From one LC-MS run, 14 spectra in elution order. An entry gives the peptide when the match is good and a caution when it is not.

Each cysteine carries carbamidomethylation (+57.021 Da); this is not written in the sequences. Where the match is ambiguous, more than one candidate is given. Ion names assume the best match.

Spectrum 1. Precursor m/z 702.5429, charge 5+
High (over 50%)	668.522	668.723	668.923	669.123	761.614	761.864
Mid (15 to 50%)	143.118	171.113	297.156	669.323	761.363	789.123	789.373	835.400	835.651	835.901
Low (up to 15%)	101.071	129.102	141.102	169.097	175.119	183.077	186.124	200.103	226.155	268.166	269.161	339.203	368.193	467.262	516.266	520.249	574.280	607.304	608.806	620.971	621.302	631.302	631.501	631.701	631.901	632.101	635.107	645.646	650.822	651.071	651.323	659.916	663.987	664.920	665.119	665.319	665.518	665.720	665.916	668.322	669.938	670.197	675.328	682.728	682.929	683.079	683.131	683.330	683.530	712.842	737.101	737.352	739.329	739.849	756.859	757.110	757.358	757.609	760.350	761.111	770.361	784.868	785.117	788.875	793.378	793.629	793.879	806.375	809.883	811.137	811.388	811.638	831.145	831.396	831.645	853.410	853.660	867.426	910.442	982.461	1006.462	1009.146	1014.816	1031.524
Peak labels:
ion	m/z
immonium Q	101.071
a2	143.118
b2	171.113
y1	175.119
b3	268.166
b4	339.203
y11³⁺	368.193
b5	467.262
y10²⁺	516.266
y5	520.249
y12²⁺	608.806
y18³⁺	620.971
y6	621.302
y19³⁺	663.987
y13-H2O²⁺	665.319
y32⁵⁺	668.522
y32⁵⁺+i	668.723
y32⁵⁺+2i	668.923
y32⁵⁺+3i	669.123
y33⁵⁺	682.728
y33⁵⁺+i	682.929
y33⁵⁺+2i	683.131
y33⁵⁺+3i	683.330
y15²⁺	760.350
y8	806.375
y16²⁺	809.883
y25³⁺	867.426
y26³⁺	910.442
y28³⁺	982.461
y29³⁺	1014.816
y10	1031.524
Potential peptides: {"VAPAQPSEEGPGRKDENKVDGMNAPKGQTGNSSR": 0.90}
Theoretical neutral mass: 3507.6761 Da | Neutral mass: 3507.678 Da

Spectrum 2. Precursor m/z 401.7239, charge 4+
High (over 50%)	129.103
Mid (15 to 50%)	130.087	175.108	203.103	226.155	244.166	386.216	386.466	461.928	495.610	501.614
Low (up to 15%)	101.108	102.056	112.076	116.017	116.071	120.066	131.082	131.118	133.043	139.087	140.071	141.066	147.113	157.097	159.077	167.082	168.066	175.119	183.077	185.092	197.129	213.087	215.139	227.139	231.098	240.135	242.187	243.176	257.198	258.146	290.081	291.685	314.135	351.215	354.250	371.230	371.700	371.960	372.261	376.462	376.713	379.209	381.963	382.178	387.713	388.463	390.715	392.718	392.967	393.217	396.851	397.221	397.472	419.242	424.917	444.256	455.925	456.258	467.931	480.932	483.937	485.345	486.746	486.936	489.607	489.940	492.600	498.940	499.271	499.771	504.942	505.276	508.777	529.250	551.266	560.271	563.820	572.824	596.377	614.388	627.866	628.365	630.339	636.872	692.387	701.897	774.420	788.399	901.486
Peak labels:
ion	m/z
immonium K	101.108
immonium E	102.056
y1-H2O	129.103
y1-NH3	130.087
immonium C(cam)	133.043
y1	147.113
a2	175.108
b2-H2O	185.092
b2	203.103
TE-H2O internal	213.087
y2-H2O	226.155
y2-NH3	227.139
TE internal	231.098
EK-H2O internal	240.135
LK internal	242.187
y4²⁺	243.176
y2	244.166
KK internal	257.198
EK internal	258.146
CE internal	290.081
b3-H2O	314.135
y3-H2O	354.250
KEL internal	371.230
y3	372.261
y12⁴⁺	376.462
y12⁴⁺+i	376.713
y6²⁺	387.713
prec-H2O⁴⁺	397.221
prec-NH3⁴⁺	397.472
y10³⁺	424.917
y7²⁺	444.256
y11³⁺	467.931
y4	485.345
b8-H2O²⁺	486.746
y8-H2O²⁺	499.771
y12³⁺	501.614
y8²⁺	508.777
b9-H2O²⁺	551.266
b9²⁺	560.271
y9-H2O²⁺	563.820
y9²⁺	572.824
y5-H2O	596.377
y5	614.388
y10-H2O²⁺	627.866
y10-NH3²⁺	628.365
y10²⁺	636.872
y11-H2O²⁺	692.387
y6	774.420
Potential peptides: {"TTEKKELCELKPK": 0.99}
Theoretical neutral mass: 1602.8651 Da | Neutral mass: 1602.866 Da

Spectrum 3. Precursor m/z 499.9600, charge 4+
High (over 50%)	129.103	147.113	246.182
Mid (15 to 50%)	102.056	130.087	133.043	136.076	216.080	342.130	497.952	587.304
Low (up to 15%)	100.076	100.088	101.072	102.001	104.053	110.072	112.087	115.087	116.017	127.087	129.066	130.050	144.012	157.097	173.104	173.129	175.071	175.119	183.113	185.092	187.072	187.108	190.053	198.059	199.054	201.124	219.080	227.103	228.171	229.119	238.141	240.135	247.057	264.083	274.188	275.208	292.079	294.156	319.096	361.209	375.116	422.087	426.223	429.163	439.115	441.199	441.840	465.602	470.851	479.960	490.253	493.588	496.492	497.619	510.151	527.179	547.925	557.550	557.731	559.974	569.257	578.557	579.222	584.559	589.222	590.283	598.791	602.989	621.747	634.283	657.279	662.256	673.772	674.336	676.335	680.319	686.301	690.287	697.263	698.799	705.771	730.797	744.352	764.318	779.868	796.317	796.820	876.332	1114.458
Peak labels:
ion	m/z
immonium Q	101.072
immonium E	102.056
immonium M	104.053
immonium H	110.072
immonium R-NH3	112.087
y1-H2O	129.103
y1-NH3	130.087
a1	133.043
immonium Y	136.076
y1	147.113
SP-CO internal	157.097
SP internal	185.092
M(ox)A internal	219.080
PE internal	227.103
y2-H2O	228.171
y2	246.182
a2	264.083
b2	292.079
y5²⁺	294.156
PED internal	342.130
y3	361.209
b3-CH4SO	375.116
DSPE internal	429.163
b3	439.115
PEDV internal	441.199
b10³⁺	441.840
b11³⁺	470.851
y4	490.253
b4	510.151
y14³⁺	569.257
b14³⁺	584.559
y5	587.304
y10²⁺	598.791
b10²⁺	662.256
y6	674.336
y11²⁺	680.319
b11-NH3²⁺	697.263
b11²⁺	705.771
y12²⁺	744.352
y13²⁺	779.868
b14²⁺	876.332
Potential peptides: {"CMM(ox)AQYNRHDSPEDVK": 0.85}
Theoretical neutral mass: 1995.8237 Da | Neutral mass: 1995.811 Da

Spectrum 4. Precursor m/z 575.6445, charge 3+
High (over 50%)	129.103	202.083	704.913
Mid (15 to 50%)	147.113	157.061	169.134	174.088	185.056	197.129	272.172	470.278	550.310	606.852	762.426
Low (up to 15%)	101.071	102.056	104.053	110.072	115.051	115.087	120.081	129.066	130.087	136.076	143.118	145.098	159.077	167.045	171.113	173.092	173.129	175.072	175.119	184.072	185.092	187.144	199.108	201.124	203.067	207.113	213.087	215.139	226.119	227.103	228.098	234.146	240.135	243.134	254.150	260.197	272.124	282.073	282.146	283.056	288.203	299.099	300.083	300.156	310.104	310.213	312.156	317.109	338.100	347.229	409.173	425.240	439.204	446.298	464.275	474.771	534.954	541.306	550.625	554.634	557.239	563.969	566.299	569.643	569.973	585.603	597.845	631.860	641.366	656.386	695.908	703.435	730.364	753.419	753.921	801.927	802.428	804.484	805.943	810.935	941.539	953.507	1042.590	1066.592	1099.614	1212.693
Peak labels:
ion	m/z
immonium E	102.056
immonium H	110.072
y1-H2O	129.103
y1-NH3	130.087
IG-CO internal	143.118
y1	147.113
GT internal	159.077
PV-CO internal	169.134
IG internal	171.113
SL-CO internal	173.129
a2	174.088
SD-CO internal	175.072
b2-H2O	184.072
b2-NH3	185.056
DP-CO internal	185.092
PV internal	197.129
SL internal	201.124
b2	202.083
SD internal	203.067
DP internal	213.087
y4-NH3²⁺	215.139
y2	260.197
b3-H2O	299.099
b3-NH3	300.083
PVI internal	310.213
DPV internal	312.156
b3	317.109
y3	347.229
DPVI internal	425.240
y4	446.298
y13³⁺	470.278
y10-H2O²⁺	541.306
y10²⁺	550.310
prec-H2O³⁺	569.643
prec-NH3³⁺	569.973
y11-H2O²⁺	597.845
y11²⁺	606.852
y12²⁺	656.386
y13-H2O²⁺	695.908
y6	703.435
y13²⁺	704.913
y14-H2O²⁺	753.419
y14-H2O²⁺+i	753.921
y14²⁺	762.426
y7	804.484
y15²⁺	805.943
y8	941.539
y9	1042.590
y10	1099.614
y11	1212.693
Potential peptides: {"NSDPVIGTHTEKVSLK": 0.99}
Theoretical neutral mass: 1723.9105 Da | Neutral mass: 1723.912 Da

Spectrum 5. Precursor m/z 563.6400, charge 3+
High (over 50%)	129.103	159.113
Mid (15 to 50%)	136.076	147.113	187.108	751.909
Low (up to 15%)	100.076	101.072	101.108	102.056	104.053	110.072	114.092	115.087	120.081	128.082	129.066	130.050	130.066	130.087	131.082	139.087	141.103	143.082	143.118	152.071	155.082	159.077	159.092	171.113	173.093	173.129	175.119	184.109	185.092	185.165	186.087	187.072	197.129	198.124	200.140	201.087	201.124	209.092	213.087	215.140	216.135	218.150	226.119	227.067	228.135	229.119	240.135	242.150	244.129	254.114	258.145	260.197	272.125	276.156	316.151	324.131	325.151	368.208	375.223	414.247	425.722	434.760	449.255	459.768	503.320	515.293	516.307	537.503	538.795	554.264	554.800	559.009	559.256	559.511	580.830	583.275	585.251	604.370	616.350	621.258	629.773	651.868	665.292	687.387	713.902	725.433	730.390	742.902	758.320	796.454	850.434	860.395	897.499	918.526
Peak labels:
ion	m/z
immonium K	101.108
immonium E	102.056
y1-H2O	129.103
y1-NH3	130.087
y1	147.113
a2	159.113
b2	187.108
EAA-H2O internal	254.114
y2-H2O	258.145
EAA internal	272.125
y2	276.156
b3	316.151
y8²⁺	459.768
y9²⁺	516.307
y10²⁺	580.830
y11²⁺	616.350
y12²⁺	651.868
y13²⁺	687.387
y14-H2O²⁺	742.902
y14²⁺	751.909
y8	918.526
Potential peptides: {"SVEAAAELSAKDLKEK": 0.99}
Theoretical neutral mass: 1687.8992 Da | Neutral mass: 1687.898 Da

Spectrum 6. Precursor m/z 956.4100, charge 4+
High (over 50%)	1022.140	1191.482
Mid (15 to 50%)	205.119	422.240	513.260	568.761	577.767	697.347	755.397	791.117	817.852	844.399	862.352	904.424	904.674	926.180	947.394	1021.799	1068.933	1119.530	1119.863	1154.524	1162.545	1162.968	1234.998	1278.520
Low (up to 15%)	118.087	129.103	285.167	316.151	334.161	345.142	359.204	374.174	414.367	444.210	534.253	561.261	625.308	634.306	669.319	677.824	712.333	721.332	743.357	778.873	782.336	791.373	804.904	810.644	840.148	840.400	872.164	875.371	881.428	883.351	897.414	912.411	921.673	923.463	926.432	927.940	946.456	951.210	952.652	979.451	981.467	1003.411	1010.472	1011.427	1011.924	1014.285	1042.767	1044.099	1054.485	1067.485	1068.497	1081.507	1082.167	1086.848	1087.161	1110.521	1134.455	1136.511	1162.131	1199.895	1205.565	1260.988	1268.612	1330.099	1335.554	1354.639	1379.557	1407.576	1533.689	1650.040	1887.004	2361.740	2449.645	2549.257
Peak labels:
ion	m/z
b2	285.167
y3	359.204
b4	513.260
b10²⁺	534.253
y5	561.261
b11-H2O²⁺	568.761
b11²⁺	577.767
b12-H2O²⁺	625.308
b12²⁺	634.306
b13-NH3²⁺	669.319
b13²⁺	677.824
b6	697.347
b14-H2O²⁺	712.333
b14²⁺	721.332
y14²⁺	782.336
y15²⁺	817.852
y8	862.352
y16²⁺	875.371
b8	881.428
y18²⁺	947.394
b9	1010.472
y19²⁺	1011.427
y19²⁺+i	1011.924
y31³⁺	1042.767
b10	1067.485
b10+i	1068.497
y20²⁺	1068.933
y21²⁺	1134.455
b11-H2O	1136.511
b11	1154.524
y22²⁺	1162.968
y23²⁺	1191.482
y24²⁺	1234.998
y25²⁺	1278.520
b13	1354.639
Potential peptides: {"RQPMPSPSEGSLSSGGMDQGSDAPARDFDGEDSDSPR": 0.99}
Theoretical neutral mass: 3821.6129 Da | Neutral mass: 3821.611 Da

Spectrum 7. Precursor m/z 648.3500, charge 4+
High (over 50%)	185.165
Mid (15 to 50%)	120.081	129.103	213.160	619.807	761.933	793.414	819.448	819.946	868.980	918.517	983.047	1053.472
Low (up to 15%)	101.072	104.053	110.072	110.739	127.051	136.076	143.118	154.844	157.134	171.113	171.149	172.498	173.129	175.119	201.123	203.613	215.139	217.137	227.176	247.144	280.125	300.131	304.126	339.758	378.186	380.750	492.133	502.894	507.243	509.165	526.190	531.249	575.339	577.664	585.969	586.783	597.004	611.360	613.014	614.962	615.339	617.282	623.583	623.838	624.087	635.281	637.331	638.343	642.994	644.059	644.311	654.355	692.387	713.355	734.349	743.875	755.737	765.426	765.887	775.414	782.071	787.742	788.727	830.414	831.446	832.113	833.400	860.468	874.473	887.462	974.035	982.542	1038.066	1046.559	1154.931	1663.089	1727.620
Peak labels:
ion	m/z
immonium Q	101.072
immonium F	120.081
y1-H2O	129.103
SL-CO internal	173.129
a2	185.165
SL internal	201.123
b2	213.160
GNQ internal	300.131
y23⁴⁺	623.583
y23⁴⁺+i	623.838
y23⁴⁺+2i	624.087
y6	637.331
y14²⁺	761.933
y7	765.426
y22³⁺	793.414
y15²⁺	819.448
y15²⁺+i	819.946
y16-NH3²⁺	860.468
y16²⁺	868.980
y17²⁺	918.517
y18-NH3²⁺	974.035
y18²⁺	982.542
y18²⁺+i	983.047
y19-NH3²⁺	1038.066
Potential peptides: {"VLN(deam)GNQQVVDTSLKQTVKANTFGK": 0.70, "VLNGN(deam)QQVVDTSLKQTVKANTFGK": 0.10}
Neutral mass: 2589.371 Da

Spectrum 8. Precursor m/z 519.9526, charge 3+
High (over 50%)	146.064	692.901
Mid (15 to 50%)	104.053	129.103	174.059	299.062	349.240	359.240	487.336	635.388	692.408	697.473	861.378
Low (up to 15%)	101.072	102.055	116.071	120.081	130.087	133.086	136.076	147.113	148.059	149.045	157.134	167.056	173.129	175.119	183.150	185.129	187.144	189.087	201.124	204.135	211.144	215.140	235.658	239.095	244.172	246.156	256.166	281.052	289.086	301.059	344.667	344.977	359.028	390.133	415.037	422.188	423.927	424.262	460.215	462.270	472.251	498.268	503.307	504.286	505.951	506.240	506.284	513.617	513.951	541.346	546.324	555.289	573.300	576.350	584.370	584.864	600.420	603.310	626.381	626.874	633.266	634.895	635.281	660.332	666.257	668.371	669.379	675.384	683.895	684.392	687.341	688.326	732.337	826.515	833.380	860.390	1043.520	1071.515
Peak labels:
ion	m/z
immonium Q	101.072
immonium M	104.053
y1	175.119
y4-NH3²⁺	235.658
y4²⁺	244.172
y2	246.156
y6²⁺	349.240
y3	359.240
b7-H2O²⁺	422.188
DTSR internal	460.215
y4	487.336
prec-H2O³⁺	513.951
y10²⁺	584.370
y5	600.420
y11-NH3²⁺	626.381
y11²⁺	634.895
y12-NH3²⁺	683.895
y12-NH3²⁺+i	684.392
y12²⁺	692.408
y6	697.473
Potential peptides: {"(carb)-MDTSRVQPIKLAR": 0.90}
Theoretical neutral mass: 1556.8457 Da | Neutral mass: 1556.836 Da

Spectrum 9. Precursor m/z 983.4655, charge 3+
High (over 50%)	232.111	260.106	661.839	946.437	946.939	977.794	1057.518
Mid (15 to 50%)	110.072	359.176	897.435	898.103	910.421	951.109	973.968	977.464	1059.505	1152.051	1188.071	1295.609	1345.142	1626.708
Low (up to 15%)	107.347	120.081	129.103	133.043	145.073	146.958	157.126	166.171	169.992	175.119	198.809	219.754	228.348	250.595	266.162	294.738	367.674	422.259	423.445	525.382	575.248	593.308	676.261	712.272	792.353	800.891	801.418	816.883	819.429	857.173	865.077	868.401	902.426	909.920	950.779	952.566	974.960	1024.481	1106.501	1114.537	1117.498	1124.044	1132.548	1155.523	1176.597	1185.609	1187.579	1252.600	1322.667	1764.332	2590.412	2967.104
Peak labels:
ion	m/z
immonium H	110.072
a1	133.043
y1	175.119
a2	232.111
b2	260.106
HK internal	266.162
b3	359.176
b5	575.248
y10²⁺	593.308
y11²⁺	661.839
y13²⁺	800.891
y15²⁺	909.920
b17²⁺	946.437
b17²⁺+i	946.939
prec-H2O³⁺	977.464
prec-NH3³⁺	977.794
y9	1057.518
y19-H2O²⁺	1114.537
y20²⁺	1152.051
y10	1185.609
y21²⁺	1187.579
y23²⁺	1295.609
y11	1322.667
y24²⁺	1345.142
b15	1626.708
Potential peptides: {"CVVSEAGKALDMSYDHKPEDEVELAR": 0.90}
Theoretical neutral mass: 2947.3692 Da | Neutral mass: 2947.375 Da

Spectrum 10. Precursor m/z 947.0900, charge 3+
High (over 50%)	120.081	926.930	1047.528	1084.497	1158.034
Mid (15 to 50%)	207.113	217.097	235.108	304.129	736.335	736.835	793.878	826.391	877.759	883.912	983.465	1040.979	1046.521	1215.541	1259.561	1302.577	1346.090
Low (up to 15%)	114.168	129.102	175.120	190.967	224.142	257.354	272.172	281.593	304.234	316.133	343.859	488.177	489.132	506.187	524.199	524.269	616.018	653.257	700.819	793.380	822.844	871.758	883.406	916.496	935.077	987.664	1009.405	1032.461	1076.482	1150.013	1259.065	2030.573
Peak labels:
ion	m/z
immonium F	120.081
y1	175.120
a2	207.113
b2-H2O	217.097
b2	235.108
b3-H2O	304.129
b5-H2O	506.187
b5	524.199
b6-H2O	653.257
y14²⁺	826.391
y15²⁺	883.406
y15²⁺+i	883.912
y16²⁺	926.930
y17²⁺	983.465
y18-NH3²⁺	1032.461
y18²⁺	1040.979
y19²⁺	1084.497
y20²⁺	1158.034
y21²⁺	1215.541
y22²⁺	1259.065
y22²⁺+i	1259.561
y23²⁺	1302.577
y24²⁺	1346.090
Potential peptides: {"FSSSDFSDLSNGEELQETCSSSLRR picked at isotope +1": 0.90}
Theoretical neutral mass: 2837.2410 Da | Neutral mass: 2838.248 Da (M+1 peak)

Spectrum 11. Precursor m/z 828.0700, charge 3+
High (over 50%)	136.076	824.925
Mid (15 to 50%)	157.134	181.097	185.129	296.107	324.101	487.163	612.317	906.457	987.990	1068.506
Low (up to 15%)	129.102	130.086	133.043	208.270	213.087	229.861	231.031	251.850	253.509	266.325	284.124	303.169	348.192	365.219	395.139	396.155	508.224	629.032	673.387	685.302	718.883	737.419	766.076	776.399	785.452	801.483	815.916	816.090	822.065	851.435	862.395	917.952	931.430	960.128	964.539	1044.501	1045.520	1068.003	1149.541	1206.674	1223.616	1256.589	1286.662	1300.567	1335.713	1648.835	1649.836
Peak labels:
ion	m/z
y1-H2O	129.102
y1-NH3	130.086
immonium C(cam)	133.043
immonium Y	136.076
a2	157.134
b2	185.129
PD internal	213.087
YC-CO internal	296.107
YC internal	324.101
b3	348.192
YCY internal	487.163
b4	508.224
y7	673.387
PDTEEI internal	685.302
y13²⁺	718.883
y14²⁺	776.399
y8	801.483
y15-H2O²⁺	815.916
prec-H2O³⁺	822.065
y15²⁺	824.925
y16²⁺	906.457
y9	964.539
y17²⁺	987.990
y18²⁺	1068.003
y19²⁺	1149.541
y11	1206.674
y12	1335.713
y15	1648.835
y15+i	1649.836
Potential peptides: {"ALYCYYPDTEEIYKLTGTGPK": 0.99}
Theoretical neutral mass: 2481.1774 Da | Neutral mass: 2481.188 Da

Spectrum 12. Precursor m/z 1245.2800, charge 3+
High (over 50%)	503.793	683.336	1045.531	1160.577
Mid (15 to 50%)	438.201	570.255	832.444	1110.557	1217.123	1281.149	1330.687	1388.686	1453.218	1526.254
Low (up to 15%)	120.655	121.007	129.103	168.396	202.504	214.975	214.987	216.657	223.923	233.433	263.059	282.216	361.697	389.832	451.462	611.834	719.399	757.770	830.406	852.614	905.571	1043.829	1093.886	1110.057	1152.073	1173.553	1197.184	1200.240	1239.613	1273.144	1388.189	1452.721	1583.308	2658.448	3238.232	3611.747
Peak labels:
ion	m/z
b5-H2O	438.201
y9²⁺	503.793
b6	570.255
y11²⁺	611.834
b7	683.336
y13²⁺	719.399
b8	830.406
y15²⁺	832.444
y19²⁺	1045.531
y20²⁺	1110.057
y21-NH3²⁺	1152.073
y21²⁺	1160.577
b11	1173.553
y22²⁺	1217.123
prec-NH3³⁺	1239.613
y23²⁺	1281.149
y24²⁺	1330.687
y25²⁺	1388.189
y25²⁺+i	1388.686
y26²⁺	1452.721
y26²⁺+i	1453.218
y27²⁺	1526.254
Potential peptides: {"(pyro)-QGSSLNLFEDVQITEPEAEPESKSEPRPPISSPR": 0.90}
Theoretical neutral mass: 3732.8119 Da | Neutral mass: 3732.818 Da

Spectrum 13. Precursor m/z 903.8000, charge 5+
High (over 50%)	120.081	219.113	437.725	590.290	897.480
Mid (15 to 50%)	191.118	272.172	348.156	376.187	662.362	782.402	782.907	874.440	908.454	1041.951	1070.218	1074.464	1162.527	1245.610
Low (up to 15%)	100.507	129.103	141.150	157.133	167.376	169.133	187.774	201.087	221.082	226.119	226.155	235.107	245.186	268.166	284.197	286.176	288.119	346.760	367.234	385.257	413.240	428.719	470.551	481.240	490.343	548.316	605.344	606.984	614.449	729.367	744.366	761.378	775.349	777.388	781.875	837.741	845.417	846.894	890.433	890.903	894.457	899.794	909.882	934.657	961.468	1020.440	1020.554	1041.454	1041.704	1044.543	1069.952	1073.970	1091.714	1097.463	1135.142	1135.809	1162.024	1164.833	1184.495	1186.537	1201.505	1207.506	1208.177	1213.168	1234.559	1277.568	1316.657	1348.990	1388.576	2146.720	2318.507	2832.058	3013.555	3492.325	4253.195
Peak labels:
ion	m/z
immonium F	120.081
y2	272.172
AES internal	288.119
y3	385.257
y8-H2O²⁺	428.719
y8²⁺	437.725
y9²⁺	481.240
y4	548.316
y5	605.344
y6	662.362
y7	777.388
y15²⁺	846.894
y8	874.440
y9	961.468
Potential peptides: {"(carb)-FAESTEISELSHNFVMVNLEDEEEPKDEDFSPDGGYIPR": 0.55}
Neutral mass: 4513.964 Da

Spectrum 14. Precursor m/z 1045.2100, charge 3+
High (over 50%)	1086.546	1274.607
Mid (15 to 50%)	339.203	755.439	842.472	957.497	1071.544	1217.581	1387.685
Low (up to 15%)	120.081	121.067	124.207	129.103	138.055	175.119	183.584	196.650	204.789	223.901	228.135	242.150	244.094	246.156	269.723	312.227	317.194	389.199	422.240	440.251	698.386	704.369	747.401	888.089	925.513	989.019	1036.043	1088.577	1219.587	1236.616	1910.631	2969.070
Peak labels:
ion	m/z
immonium F	120.081
y1	175.119
QV internal	228.135
b2	242.150
y2	246.156
y3	317.194
PLQ internal	339.203
PLQT internal	440.251
b6	698.386
y7	755.439
y8	842.472
b8	925.513
y9	957.497
b9-NH3	1071.544
y10	1086.546
b9	1088.577
y11	1217.581
y12	1274.607
y13	1387.685
Potential peptides: {"QLKEAQVQYPLQTFAIGMEDSPDLLAAR picked at isotope +1": 0.90}
Theoretical neutral mass: 3131.5961 Da | Neutral mass: 3132.608 Da (M+1 peak)

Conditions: Sampled organism(s): Homo sapiens. Peptides were generated by digestion with trypsin. The experiment used HCD for fragmentation.